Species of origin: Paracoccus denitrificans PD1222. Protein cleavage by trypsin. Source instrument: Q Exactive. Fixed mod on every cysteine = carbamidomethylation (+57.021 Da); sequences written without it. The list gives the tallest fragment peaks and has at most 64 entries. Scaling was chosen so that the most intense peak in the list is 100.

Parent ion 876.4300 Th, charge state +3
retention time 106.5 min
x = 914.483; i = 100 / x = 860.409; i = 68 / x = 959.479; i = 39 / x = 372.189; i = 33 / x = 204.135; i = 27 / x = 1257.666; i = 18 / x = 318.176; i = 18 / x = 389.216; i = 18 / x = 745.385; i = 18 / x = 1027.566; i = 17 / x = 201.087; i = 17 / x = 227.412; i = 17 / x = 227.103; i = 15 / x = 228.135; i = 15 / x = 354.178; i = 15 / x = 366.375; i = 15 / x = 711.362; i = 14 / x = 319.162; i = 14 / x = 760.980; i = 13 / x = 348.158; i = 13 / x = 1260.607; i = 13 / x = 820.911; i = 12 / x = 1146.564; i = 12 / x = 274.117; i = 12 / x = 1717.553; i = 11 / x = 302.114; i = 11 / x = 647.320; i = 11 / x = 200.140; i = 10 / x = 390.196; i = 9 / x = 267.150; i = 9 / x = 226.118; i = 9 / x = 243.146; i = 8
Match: KNEPELKDWLDNWVDENLANGK
Conf.: 90%
Other possibilities: none close
Modified residues: none; Monoisotopic mass: 2626.2663 Da; Cleavages seen: 9 of 21; Source protein: Amino acid ABC transporter substrate-binding protein, PAAT family (Pden_4927, A1BBU3); Position in protein: 225-246; Species: Paracoccus denitrificans; Observed mass: 2626.268 Da
Annotated peaks: y2 at 204.135 | y3 at 318.176 | y4 at 389.216 | y7 at 745.385 | y8 at 860.409 | y9 at 959.479 | b2 at 243.146 | b3 at 372.189 | b6 at 711.362 | b2-17 at 226.118 | b3-18 at 354.178 | b19-18^2 at 1146.564 | internal-NL-28 at 200.140 | internal-EP at 227.103 | internal-NL at 228.135 | internal-DW-28 at 274.117 | internal-DW at 302.114
Probably mixed in: AEFFTELPGIEEEIK/2 at m/z 876.44, with b2 at 201.087 | b3 at 348.158 | y8 at 914.483 | y9 at 1027.566 | y11 at 1257.666